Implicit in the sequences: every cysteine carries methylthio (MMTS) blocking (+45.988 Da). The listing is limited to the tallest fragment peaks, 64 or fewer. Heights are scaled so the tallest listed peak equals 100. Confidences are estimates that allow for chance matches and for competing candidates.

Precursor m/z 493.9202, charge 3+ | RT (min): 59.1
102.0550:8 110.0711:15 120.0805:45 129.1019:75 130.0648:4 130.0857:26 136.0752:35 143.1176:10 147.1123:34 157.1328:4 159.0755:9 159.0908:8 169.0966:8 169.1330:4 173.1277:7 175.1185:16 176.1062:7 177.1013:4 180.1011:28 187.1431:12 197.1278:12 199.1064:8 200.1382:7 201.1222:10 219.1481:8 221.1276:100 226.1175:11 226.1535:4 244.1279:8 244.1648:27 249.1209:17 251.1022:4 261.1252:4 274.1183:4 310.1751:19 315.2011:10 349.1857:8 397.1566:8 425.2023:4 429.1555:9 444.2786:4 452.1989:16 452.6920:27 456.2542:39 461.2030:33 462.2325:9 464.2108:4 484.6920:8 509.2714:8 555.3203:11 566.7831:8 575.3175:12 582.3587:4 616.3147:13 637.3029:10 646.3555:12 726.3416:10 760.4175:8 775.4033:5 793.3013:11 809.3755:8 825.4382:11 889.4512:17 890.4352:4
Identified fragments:
ion	m/z
y1	147.1123
y2	244.1648
y3	315.2011
y4	462.2325
y5	575.3175
y6	646.3555
y7	775.4033
y8	889.4512
y9(2+)	509.2714
y10(2+)	566.7831
y11(2+)	616.3147
b2	249.1209
y1-H2O	129.1019
y1-NH3	130.0857
y2-H2O	226.1535
y6-CH4SO	582.3587
y8-CH4SO	825.4382
a2	221.1276
EAIM[+15.9949] internal	461.2030
imm E	102.0550
imm F	120.0805
What it could be:
  TFVDKNEAIM[+15.9949]APK - 0.99
Monoisotopic mass: 1478.7439 Da; Share of listed intensity explained: 51%; Cleavages seen: 11 of 12

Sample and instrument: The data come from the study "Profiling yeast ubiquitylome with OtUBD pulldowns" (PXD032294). Species sampled: Saccharomyces cerevisiae. Digest: trypsin. Run on Q Exactive.